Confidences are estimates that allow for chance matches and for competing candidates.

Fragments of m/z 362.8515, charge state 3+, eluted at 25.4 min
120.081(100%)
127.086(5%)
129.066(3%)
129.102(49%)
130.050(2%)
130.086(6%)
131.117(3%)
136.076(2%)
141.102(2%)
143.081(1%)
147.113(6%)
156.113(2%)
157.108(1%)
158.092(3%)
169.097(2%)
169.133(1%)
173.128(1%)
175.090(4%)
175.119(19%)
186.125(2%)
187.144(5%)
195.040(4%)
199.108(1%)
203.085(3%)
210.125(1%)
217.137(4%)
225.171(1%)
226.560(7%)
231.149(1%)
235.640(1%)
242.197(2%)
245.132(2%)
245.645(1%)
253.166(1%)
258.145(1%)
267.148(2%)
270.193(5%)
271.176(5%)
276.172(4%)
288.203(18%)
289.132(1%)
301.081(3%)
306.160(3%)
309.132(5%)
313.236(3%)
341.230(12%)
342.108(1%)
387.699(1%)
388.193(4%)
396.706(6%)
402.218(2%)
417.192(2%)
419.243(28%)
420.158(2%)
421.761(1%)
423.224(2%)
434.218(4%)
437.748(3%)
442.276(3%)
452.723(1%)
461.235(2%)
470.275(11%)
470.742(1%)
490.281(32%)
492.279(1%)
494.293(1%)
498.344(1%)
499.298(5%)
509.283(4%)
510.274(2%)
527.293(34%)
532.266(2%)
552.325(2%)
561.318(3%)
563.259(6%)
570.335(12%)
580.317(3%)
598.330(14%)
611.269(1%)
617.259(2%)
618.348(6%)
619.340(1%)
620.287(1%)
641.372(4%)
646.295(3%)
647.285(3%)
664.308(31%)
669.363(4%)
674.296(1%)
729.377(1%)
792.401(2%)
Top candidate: FFKTEQMR
Assignment confidence: 99%
PTMs: none; Monoisotopic mass: 1085.5328 Da; Explained intensity: 35%; Bonds covered: 6 of 7; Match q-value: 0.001; Protein: Fe-S oxidoreductase (Ferpe_0414, H9UAL1); Residues: 303-310; Taxon: Fervidobacterium pennivorans; Observed mass: 1085.533 Da
Peak labels: 120.081 = imm(F); 664.308 = y5; 175.119 = y1; 563.259 = y4; 396.706 = y6 2+; 434.218 = y3; 388.193 = y6-NH3 2+; 306.160 = y2; 158.092 = y1-NH3; 647.285 = y5-NH3; 646.295 = y5-H2O; 267.148 = a2; 461.235 = y7-H2O 2+; 792.401 = y6; 417.192 = y3-NH3; 387.699 = y6-H2O 2+; 157.108 = y1-H2O; 289.132 = y2-NH3

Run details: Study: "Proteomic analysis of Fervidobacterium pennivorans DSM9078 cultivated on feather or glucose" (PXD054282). This sample is of Fervidobacterium pennivorans DSM 9078 origin. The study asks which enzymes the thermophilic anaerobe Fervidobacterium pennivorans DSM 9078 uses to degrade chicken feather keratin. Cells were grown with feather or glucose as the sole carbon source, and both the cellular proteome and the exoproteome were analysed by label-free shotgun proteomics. Conditions of this sample: strain: DSM 9078; genome: CP003260. Proteins were proteolysed with trypsin. Recorded on Orbitrap Exploris 480.